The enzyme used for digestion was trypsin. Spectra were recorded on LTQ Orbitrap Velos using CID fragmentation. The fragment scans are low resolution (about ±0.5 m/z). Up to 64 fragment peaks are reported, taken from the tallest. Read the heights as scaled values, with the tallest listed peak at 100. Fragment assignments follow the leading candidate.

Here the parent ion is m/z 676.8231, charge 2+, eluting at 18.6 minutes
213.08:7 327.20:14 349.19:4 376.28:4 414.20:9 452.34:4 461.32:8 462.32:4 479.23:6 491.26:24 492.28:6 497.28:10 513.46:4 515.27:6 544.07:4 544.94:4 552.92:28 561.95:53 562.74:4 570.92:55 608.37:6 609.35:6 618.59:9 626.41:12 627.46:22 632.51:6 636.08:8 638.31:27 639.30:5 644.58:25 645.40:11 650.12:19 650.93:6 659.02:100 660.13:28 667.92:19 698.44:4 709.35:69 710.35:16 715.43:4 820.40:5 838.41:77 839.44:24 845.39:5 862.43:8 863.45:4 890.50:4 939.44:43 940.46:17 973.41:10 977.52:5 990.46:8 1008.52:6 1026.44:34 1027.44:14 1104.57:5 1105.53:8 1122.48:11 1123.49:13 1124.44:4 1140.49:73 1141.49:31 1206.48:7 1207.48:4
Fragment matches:
y3 +QTK 376.28
y4 +D 491.26
y5 +M(ox) 638.31
y6 +A 709.35
y7 +E 838.41
y8 +T 939.44
y9 +S 1026.44
y10 +N 1140.49
y10++ 570.92
y11++ +I 627.46
b2 +VI 213.08
b3 +N 327.20
b4 +S 414.20
b5 +T 515.27
b7 +EA 715.43
b8 +M(ox) 862.43
b9 +D 977.52
b10 +Q 1105.53
b11 +T 1206.48
y7-H2O 820.40
y9-H2O 1008.52
y10-H2O 1122.48
y10-NH3 1123.49
y10-H2O++ 561.95
b5-H2O 497.28
b6-H2O 626.41
b7-NH3 698.44
b8-NH3 845.39
parent-H2O++ 667.92
y4 13C 492.28
y5 13C 639.30
y6 13C 710.35
y7 13C 839.44
b8 13C 863.45
y8 13C 940.46
y9 13C 1027.44
y10-NH3 13C 1124.44
y10 13C 1141.49
b11 13C 1207.48
Proposed peptide: VINSTEAM(ox)DQTK (confidence 99%)
Molecular formula: C54H93N15O23S; Calculated monoisotopic mass: 1351.6289 Da; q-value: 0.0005; Neutral mass: 1351.632 Da